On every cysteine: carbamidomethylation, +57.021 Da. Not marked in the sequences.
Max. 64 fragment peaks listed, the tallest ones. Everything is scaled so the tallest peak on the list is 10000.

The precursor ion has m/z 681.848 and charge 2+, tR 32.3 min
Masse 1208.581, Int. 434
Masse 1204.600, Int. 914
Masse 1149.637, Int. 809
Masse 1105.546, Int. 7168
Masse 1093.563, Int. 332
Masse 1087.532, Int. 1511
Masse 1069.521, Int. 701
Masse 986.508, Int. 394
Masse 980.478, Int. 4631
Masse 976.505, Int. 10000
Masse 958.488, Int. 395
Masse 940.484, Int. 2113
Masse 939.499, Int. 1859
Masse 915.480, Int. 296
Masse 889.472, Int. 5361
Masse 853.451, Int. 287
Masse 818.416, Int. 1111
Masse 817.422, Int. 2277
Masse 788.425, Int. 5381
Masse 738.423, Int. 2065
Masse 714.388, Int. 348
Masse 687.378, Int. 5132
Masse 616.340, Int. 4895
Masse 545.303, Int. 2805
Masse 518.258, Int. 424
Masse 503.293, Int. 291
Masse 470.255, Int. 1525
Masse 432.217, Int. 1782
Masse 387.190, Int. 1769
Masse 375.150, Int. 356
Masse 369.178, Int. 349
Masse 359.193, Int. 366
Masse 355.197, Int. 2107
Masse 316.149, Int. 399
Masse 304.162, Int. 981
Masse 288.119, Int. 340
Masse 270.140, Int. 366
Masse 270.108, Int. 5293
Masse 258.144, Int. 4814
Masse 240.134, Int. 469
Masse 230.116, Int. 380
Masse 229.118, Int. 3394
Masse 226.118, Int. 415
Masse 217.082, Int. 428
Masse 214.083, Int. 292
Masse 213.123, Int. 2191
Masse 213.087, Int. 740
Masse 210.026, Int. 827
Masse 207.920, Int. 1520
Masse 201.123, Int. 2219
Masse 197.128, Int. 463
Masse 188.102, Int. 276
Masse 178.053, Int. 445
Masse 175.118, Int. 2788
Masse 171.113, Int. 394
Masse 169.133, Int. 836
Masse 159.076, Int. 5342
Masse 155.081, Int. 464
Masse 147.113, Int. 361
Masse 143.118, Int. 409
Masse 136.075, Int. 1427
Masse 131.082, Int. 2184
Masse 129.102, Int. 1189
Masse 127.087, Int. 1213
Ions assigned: 175.118 y1 | 304.162 y2 | 432.217 y3 | 545.303 y4 | 616.340 y5 | 687.378 y6 | 788.425 y7 | 889.472 y8 | 976.505 y9 | 1105.546 y10 | 159.076 b2 | 258.144 b3 | 387.190 b4 | 958.488 y9-18 | 1087.532 y10-18 | 240.134 b3-18 | 369.178 b4-18 | 131.082 a2 | 359.193 a4 | 143.118 int(AV-28) | 171.113 int(AV) | 201.123 int(VE-28) | 217.082 int(ES) | 229.118 int(VE) | 316.149 int(VES)
Peptide: SAVESTTAALQER, confident, 99%
PTMs: none
Explained intensity: 63%
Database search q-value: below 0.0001
From protein: DNA polymerase, beta-like region (RAM_32845, A0A9R0P2A6)
Position in protein: 65-77
Species: Amycolatopsis mediterranei
Observed mass: 1361.681 Da
Order not fixed by the main ion series: S1-A2

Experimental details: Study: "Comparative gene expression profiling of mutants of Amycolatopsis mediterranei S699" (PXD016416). The specimen is from Amycolatopsis mediterranei S699. Protease: trypsin. Spectra were acquired on Q Exactive.